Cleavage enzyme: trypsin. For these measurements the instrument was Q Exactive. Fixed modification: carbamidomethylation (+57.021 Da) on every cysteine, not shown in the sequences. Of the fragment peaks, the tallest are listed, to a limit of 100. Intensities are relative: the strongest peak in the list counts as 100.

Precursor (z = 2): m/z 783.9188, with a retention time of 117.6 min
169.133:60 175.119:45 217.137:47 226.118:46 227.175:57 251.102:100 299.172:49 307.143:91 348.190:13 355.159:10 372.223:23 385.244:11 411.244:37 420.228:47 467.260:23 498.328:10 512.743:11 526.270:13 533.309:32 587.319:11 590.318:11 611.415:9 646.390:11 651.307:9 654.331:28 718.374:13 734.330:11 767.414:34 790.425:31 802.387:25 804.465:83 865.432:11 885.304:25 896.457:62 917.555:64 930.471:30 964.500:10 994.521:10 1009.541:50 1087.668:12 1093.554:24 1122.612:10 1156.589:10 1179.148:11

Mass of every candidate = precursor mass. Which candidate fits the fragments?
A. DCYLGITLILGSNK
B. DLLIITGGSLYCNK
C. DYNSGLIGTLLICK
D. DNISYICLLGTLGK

Option C. Matched b and y fragment ions: 2 for A, 0 for B, 7 for C and 0 for D.

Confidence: 0.90
Peaks accounted for:
y2	307.14
y3	420.23
y4	533.31
y5	646.39
y7	804.47
y8	917.56
y10	1087.67
b8-H2O	802.39
a2	251.10
int LIGT	385.24